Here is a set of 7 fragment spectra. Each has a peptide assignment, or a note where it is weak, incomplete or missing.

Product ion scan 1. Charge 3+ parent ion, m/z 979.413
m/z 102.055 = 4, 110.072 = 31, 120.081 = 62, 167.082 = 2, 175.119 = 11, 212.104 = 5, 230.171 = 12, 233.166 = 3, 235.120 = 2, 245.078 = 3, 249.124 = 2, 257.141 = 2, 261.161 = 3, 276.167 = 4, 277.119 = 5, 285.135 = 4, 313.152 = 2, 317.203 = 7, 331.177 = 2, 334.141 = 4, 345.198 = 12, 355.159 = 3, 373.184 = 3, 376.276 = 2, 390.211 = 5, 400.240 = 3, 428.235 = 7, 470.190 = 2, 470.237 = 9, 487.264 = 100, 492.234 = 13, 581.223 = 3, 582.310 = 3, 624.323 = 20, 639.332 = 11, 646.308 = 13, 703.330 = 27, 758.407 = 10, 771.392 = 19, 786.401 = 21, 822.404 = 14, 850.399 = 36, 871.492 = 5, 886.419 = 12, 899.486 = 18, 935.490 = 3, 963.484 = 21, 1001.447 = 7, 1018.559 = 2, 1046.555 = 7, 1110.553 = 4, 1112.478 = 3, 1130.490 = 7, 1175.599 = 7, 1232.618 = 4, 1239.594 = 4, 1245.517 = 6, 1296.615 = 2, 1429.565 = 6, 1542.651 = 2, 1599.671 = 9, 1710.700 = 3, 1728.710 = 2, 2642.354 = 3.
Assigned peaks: {"y4": 487.264, "imm(F)": 120.081, "b6": 850.399, "imm(H)": 110.072, "b5": 703.330, "b6-CH4SO": 786.401, "b7": 963.484, "y5": 624.323, "y6": 771.392, "b7-CH4SO": 899.486, "a6": 822.404, "b2": 492.234, "b4": 646.308, "tag ion": 230.171, "b1": 345.198, "y7": 886.419, "y1": 175.119, "b5-CH4SO": 639.332, "y4-NH3": 470.237, "y14-H3PO4": 1599.671, "b8-CH4SO": 1046.555, "b2-CH4SO": 428.235, "y8": 1001.447, "a1": 317.203, "b9-CH4SO": 1175.599, "y9": 1130.490, "y10": 1245.517, "y12-H3PO4": 1429.565, "internal-FE": 277.119, "internal-PN": 212.104, "y3": 390.211, "y2": 276.167, "b8": 1110.553, "internal-FH": 285.135, "b9": 1239.594, "b10-CH4SO": 1232.618, "internal-FEG": 334.141, "imm(E)": 102.055, "y3-NH3": 373.184, "internal-FL-CO": 233.166, "y9-H2O": 1112.478, "a7": 935.490, "internal-FL": 261.161, "b4-CH4SO": 582.310, "internal-DE": 245.078, "y13-H3PO4": 1542.651, "b10": 1296.615, "y15-H3PO4": 1728.710, "internal-PNT": 313.152, "internal-FE-CO": 249.124, "internal-HP": 235.120, "internal-FH-CO": 257.141}
Proposed peptide: (tmt)-DM(ox)PGGFLFEGLS(ph)DDEDDFHPNTR
Certainty: near certain, 99%
Species: Homo sapiens

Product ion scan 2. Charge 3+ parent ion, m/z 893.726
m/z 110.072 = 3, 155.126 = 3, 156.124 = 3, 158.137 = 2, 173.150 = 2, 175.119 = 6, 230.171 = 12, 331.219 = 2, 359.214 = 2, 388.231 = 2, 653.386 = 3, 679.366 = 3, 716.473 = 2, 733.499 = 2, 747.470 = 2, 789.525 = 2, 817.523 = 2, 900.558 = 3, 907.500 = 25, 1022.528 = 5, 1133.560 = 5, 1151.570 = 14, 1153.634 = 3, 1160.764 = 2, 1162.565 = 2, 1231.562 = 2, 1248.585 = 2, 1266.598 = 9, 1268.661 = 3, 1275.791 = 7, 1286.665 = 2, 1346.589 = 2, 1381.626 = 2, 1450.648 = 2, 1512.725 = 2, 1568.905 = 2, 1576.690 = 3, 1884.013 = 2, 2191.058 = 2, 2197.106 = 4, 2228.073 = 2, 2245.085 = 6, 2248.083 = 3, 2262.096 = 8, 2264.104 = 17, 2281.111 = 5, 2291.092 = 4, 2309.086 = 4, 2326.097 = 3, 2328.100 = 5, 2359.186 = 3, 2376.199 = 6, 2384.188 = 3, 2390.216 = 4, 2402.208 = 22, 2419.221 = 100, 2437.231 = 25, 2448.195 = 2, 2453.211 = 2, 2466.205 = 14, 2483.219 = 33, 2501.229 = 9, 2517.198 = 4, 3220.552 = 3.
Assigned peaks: {"y6": 907.500, "y8": 1151.570, "tag ion": 230.171, "y9": 1266.598, "y1": 175.119, "y7": 1022.528, "y8-H2O": 1133.560, "b4-CH4SO": 900.558, "b1": 359.214, "a3": 789.525, "b3": 817.523, "y11-H3PO4": 1450.648, "y10": 1381.626, "a1": 331.219, "b2": 716.473, "y5": 747.470, "y9-H2O": 1248.585}
Proposed peptide: (tmt)-EK(tmt)TM(ox)S(ph)S(ph)DDEDC(cam)SAK(tmt)GR
Certainty: very likely, 95%
Species: Homo sapiens

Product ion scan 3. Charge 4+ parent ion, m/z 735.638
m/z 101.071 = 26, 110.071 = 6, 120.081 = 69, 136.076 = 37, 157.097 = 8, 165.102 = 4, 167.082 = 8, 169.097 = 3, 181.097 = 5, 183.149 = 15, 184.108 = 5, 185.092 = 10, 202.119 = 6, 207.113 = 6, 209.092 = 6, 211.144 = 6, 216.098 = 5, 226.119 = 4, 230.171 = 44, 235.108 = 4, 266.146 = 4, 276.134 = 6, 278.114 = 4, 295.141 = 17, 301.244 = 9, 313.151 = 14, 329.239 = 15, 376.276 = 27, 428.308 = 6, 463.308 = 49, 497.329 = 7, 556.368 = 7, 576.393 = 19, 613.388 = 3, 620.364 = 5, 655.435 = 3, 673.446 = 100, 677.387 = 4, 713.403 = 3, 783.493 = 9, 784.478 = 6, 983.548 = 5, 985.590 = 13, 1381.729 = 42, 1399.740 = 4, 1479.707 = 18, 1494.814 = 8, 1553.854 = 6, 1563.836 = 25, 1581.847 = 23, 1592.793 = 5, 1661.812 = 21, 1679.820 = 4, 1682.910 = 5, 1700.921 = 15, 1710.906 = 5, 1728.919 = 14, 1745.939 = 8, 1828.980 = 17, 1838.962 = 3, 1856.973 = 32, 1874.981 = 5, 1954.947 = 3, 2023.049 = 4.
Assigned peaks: {"y4": 673.446, "imm(F)": 120.081, "y2": 463.308, "tag ion": 230.171, "b12-H3PO4": 1381.729, "b16-H3PO4": 1856.973, "y1": 376.276, "imm(Q)": 101.071, "b14-H3PO4": 1581.847, "b14-H2O": 1661.812, "y3": 576.393, "b12": 1479.707, "internal-QPS-H2O": 295.141, "b1": 329.239, "internal-PL-CO": 183.149, "b15-H3PO4": 1728.919, "internal-QPS": 313.151, "y7": 985.590, "internal-PS": 185.092, "y5-H2O": 783.493, "a1": 301.244, "internal-PS-H2O": 167.082, "internal-PS-CO": 157.097, "b13-H3PO4": 1494.814, "b3-H3PO4": 497.329, "y5-NH3": 784.478, "internal-PL": 211.144, "b2": 428.308, "internal-FQ": 276.134, "internal-SF-CO": 207.113, "b8-H3PO4": 983.548, "b13": 1592.793, "internal-SQ": 216.098, "b14": 1679.820, "internal-QP": 226.119, "internal-SF": 235.108, "b5-H3PO4": 713.403, "y4-H2O": 655.435, "b16": 1954.947}
Proposed peptide: (tmt)-VVS(ph)SEGGRPSVDLSFQPSQPLSK(tmt)
Certainty: likely, 80%
Could also be: (tmt)-VVSS(ph)EGGRPSVDLSFQPSQPLSK(tmt) (long shot, 15%)
Species: Homo sapiens

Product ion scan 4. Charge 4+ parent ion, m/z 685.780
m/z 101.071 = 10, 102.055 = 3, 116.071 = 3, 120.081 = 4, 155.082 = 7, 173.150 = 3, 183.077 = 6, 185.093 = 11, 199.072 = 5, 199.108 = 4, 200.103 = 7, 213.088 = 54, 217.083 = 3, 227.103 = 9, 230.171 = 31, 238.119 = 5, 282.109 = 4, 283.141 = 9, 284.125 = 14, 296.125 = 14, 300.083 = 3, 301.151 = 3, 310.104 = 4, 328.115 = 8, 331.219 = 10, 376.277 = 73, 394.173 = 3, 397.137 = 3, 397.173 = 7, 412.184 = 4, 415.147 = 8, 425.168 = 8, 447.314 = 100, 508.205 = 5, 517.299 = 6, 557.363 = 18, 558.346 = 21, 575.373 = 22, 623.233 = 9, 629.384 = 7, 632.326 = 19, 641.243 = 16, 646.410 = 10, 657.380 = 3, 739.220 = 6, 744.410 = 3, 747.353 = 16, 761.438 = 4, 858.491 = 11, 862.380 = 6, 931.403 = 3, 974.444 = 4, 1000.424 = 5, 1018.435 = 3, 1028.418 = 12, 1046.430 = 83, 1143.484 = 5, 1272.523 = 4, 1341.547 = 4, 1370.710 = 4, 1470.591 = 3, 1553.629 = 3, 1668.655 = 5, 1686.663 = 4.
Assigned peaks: {"y2": 447.314, "b7-H3PO4": 1046.430, "y1": 376.277, "internal-DP": 213.088, "tag ion": 230.171, "y3": 575.373, "y3-NH3": 558.346, "b3": 632.326, "y3-H2O": 557.363, "b4": 747.353, "internal-PDA": 284.125, "y6": 858.491, "internal-DP-CO": 185.093, "y4": 646.410, "b1": 331.219, "imm(Q)": 101.071, "internal-PE": 227.103, "internal-DPD": 328.115, "y4-NH3": 629.384, "internal-AQ": 200.103, "b2": 517.299, "internal-PES(ph)ETD": 739.220, "b5": 862.380, "b8-H3PO4": 1143.484, "internal-TD-H2O": 199.072, "internal-PDAQ": 412.184, "y5": 761.438, "internal-PE-CO": 199.108, "b9-H3PO4": 1272.523, "y5-NH3": 744.410, "imm(E)": 102.055, "internal-TD": 217.083, "b6-H3PO4": 931.403}
Proposed peptide: (tmt)-TWDDDS(ph)DPES(ph)ETDPDAQAK(tmt)
Certainty: likely, 70%
Could also be: (tmt)-TWDDDS(ph)DPESET(ph)DPDAQAK(tmt) (long shot, 30%)
Species: Homo sapiens

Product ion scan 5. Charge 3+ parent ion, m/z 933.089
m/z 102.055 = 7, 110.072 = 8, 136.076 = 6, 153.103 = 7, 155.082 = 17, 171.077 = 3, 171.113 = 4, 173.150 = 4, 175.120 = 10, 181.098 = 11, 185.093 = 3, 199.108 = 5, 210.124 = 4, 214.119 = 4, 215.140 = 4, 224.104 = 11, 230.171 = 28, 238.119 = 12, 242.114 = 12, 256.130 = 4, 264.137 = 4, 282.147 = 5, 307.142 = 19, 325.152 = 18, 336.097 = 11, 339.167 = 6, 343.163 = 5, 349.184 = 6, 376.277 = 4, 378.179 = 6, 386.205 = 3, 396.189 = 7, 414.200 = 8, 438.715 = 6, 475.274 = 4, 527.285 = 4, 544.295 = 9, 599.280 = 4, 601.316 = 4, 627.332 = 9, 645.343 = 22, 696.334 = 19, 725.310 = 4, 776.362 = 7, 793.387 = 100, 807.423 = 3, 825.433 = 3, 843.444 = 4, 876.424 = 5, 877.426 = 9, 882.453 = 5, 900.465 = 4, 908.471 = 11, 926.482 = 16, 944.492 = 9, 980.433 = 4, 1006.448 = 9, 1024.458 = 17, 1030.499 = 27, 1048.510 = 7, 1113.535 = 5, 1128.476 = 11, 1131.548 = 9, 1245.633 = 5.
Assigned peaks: {"y7": 793.387, "tag ion": 230.171, "y10-H3PO4": 1030.499, "b5-H3PO4": 645.343, "y6": 696.334, "internal-PG": 155.082, "b8-H2O": 1024.458, "internal-TPG-H2O": 238.119, "internal-PGS": 242.114, "internal-TP-H2O": 181.098, "y10": 1128.476, "internal-PGS-H2O": 224.104, "internal-PGT(ph)": 336.097, "y1": 175.120, "b4-H3PO4": 544.295, "y11-H3PO4": 1131.548, "b8-H3PO4": 944.492, "internal-PGSTA": 414.200, "y7-NH3": 776.362, "y3": 349.184, "imm(Y)": 136.076, "y8-H3PO4²⁺": 438.715, "y8-H3PO4": 876.424, "internal-PPS": 282.147, "internal-TP": 199.108, "internal-TPGS": 343.163, "b7-H3PO4": 843.444, "internal-IT": 215.140, "y5": 599.280, "internal-TP-CO": 171.113, "internal-TPG": 256.130, "internal-PPS-H2O": 264.137, "b5-H2O": 725.310, "b3": 475.274, "internal-PGSTAI": 527.285, "internal-PS": 185.093}
Proposed peptide: (tmt)-SGTS(ph)TPTTPGSTAITPGT(ph)PPSYSSR
Certainty: toss-up, 50%
Could also be: (tmt)-SGTST(ph)PTTPGSTAITPGT(ph)PPSYSSR (toss-up, 45%)
Species: Homo sapiens

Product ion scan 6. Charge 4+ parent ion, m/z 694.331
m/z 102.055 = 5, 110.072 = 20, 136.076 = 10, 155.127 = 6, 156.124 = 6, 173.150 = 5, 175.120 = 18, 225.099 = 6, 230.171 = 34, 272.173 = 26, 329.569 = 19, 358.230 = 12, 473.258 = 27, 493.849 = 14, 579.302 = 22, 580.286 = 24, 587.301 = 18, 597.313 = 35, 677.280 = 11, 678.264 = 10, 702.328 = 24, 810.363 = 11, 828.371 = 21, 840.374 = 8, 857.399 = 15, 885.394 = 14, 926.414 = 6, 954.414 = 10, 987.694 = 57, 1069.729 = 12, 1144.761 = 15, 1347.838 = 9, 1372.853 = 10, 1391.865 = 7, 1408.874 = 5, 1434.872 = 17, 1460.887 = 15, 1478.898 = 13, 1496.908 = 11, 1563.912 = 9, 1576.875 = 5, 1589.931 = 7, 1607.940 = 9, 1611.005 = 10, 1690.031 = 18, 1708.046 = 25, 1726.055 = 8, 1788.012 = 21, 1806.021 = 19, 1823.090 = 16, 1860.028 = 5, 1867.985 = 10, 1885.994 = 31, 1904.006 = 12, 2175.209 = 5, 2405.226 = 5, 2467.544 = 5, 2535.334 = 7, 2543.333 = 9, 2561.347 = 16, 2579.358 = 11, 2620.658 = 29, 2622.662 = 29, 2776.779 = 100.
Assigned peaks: {"tag ion": 230.171, "b3": 473.258, "b5": 702.328, "b7-H3PO4": 828.371, "y4³⁺": 329.569, "b4": 587.301, "y1": 175.120, "b8-H3PO4": 885.394, "y4²⁺": 493.849, "y5-H2O": 1069.729, "b2": 358.230, "imm(Y)": 136.076, "imm(E)": 102.055, "y8": 1408.874}
Proposed peptide: (tmt)-GADNDGS(ph)GS(ph)ESGYTTPK(tmt)K(tmt)R
Certainty: long shot, 25%
Could also be: (tmt)-GADNDGS(ph)GSES(ph)GYTTPK(tmt)K(tmt)R (long shot, 20%); (tmt)-GADNDGSGS(ph)ES(ph)GYTTPK(tmt)K(tmt)R (long shot, 10%); (tmt)-GADNDGS(ph)GSESGYTT(ph)PK(tmt)K(tmt)R (long shot, 10%); none of these (long shot, 35%)

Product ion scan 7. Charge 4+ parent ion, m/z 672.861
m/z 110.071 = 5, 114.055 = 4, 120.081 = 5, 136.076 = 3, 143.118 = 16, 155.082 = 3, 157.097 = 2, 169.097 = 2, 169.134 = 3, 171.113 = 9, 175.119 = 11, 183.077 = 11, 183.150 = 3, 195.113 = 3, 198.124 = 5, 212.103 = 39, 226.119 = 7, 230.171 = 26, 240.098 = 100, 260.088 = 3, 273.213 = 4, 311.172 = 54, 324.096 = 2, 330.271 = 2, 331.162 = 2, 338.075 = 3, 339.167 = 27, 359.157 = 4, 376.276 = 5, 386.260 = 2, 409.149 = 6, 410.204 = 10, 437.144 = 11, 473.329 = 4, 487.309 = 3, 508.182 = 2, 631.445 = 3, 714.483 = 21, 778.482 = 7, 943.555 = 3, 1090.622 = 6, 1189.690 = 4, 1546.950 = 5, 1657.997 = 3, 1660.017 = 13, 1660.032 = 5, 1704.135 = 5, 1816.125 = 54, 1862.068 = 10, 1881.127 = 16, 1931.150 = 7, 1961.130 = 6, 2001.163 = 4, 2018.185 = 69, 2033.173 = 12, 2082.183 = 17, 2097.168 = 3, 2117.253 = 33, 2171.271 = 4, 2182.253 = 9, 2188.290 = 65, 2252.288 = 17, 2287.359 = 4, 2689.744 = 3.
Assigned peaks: {"b3-H3PO4": 240.098, "y14-CH4SO": 2018.185, "y16-CH4SO": 2188.290, "y12-CH4SO": 1816.125, "y15-CH4SO": 2117.253, "b4-H3PO4": 339.167, "tag ion": 230.171, "y4-CH4SO": 714.483, "y14": 2082.183, "y16": 2252.288, "b2-H3PO4": 183.077, "y1": 175.119, "b4": 437.144, "b5-H3PO4": 410.204, "y13-CH4SO": 1931.150, "y4": 778.482, "y7-CH4SO": 1090.622, "a4": 409.149, "y9-CH4SO": 1546.950, "y10-CH4SO": 1660.032, "imm(F)": 120.081, "y8-CH4SO": 1189.690, "b1": 114.055, "y17-CH4SO": 2287.359, "internal-VSDG": 359.157, "y6-CH4SO": 943.555, "b3": 338.075, "internal-SDG": 260.088, "y3": 631.445, "internal-S(ph)GV": 324.096, "b5": 508.182}
Proposed peptide: (ac)-AS(ph)GVAVSDGVIK(tmt)VFNDM(ox)K(tmt)VR
Certainty: very likely, 90%
Species: Homo sapiens

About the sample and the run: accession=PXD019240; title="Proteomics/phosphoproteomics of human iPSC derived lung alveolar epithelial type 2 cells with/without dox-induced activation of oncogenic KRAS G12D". The sample derives from Homo sapiens. The peptides result from digestion with trypsin. Measured on Q Exactive HF-X. Charge deconvolution was applied to those fragments whose charge was readable.